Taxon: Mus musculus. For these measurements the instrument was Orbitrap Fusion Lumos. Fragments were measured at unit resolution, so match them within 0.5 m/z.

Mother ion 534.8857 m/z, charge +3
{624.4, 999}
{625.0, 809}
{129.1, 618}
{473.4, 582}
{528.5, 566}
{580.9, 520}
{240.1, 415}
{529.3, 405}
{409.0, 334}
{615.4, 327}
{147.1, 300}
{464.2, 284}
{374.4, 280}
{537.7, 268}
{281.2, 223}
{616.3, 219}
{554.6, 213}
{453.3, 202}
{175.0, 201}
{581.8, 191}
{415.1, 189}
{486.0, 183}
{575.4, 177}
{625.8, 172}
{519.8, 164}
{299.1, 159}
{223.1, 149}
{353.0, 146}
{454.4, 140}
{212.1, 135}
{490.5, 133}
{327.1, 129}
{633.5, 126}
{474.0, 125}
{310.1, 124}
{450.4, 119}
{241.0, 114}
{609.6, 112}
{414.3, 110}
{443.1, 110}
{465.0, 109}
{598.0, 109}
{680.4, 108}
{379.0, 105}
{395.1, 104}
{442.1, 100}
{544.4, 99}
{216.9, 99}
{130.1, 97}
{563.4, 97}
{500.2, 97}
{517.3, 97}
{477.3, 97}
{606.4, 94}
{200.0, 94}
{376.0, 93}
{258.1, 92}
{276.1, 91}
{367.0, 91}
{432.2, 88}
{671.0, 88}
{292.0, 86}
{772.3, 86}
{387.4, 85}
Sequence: EQSSQES(+79.97)GEETRR
How sure: 0.95
Mods: phosphorylation on S7
Calculated monoisotopic mass: 1601.6319 Da
Precursor error: +2.1 ppm
Intensity explained: 23%
Cleavages seen: 3 of 12
Protein match: Secretogranin-1 (Chgb, P16014)
Precursor neutral mass: 1601.635 Da
Order taken from the database: E1-Q2, S3-S7, G8-R12
Peak identities:
{624.4, 999} = y11-H3PO4 2+
{625.0, 809} = unassigned
{129.1, 618} = unassigned
{473.4, 582} = unassigned
{528.5, 566} = unassigned
{580.9, 520} = y10-H3PO4 2+
{240.1, 415} = b2-H2O
{529.3, 405} = unassigned
{409.0, 334} = y7-H3PO4 2+
{615.4, 327} = unassigned
{147.1, 300} = unassigned
{464.2, 284} = unassigned
{374.4, 280} = y6 2+
{537.7, 268} = unassigned
{281.2, 223} = unassigned
{616.3, 219} = unassigned
{554.6, 213} = unassigned
{453.3, 202} = unassigned
{175.0, 201} = y1
{581.8, 191} = unassigned
{415.1, 189} = unassigned
{486.0, 183} = unassigned
{575.4, 177} = unassigned
{625.8, 172} = unassigned
{519.8, 164} = unassigned
{299.1, 159} = unassigned
{223.1, 149} = unassigned
{353.0, 146} = unassigned
{454.4, 140} = unassigned
{212.1, 135} = unassigned
{490.5, 133} = unassigned
{327.1, 129} = b3-H2O
{633.5, 126} = unassigned
{474.0, 125} = unassigned
{310.1, 124} = unassigned
{450.4, 119} = unassigned
{241.0, 114} = unassigned
{609.6, 112} = unassigned
{414.3, 110} = unassigned
{443.1, 110} = unassigned
{465.0, 109} = unassigned
{598.0, 109} = unassigned
{680.4, 108} = unassigned
{379.0, 105} = unassigned
{395.1, 104} = unassigned
{442.1, 100} = unassigned
{544.4, 99} = unassigned
{216.9, 99} = unassigned
{130.1, 97} = unassigned
{563.4, 97} = unassigned
{500.2, 97} = unassigned
{517.3, 97} = unassigned
{477.3, 97} = unassigned
{606.4, 94} = unassigned
{200.0, 94} = unassigned
{376.0, 93} = unassigned
{258.1, 92} = b2
{276.1, 91} = unassigned
{367.0, 91} = unassigned
{432.2, 88} = y3 or b4
{671.0, 88} = unassigned
{292.0, 86} = unassigned
{772.3, 86} = unassigned
{387.4, 85} = unassigned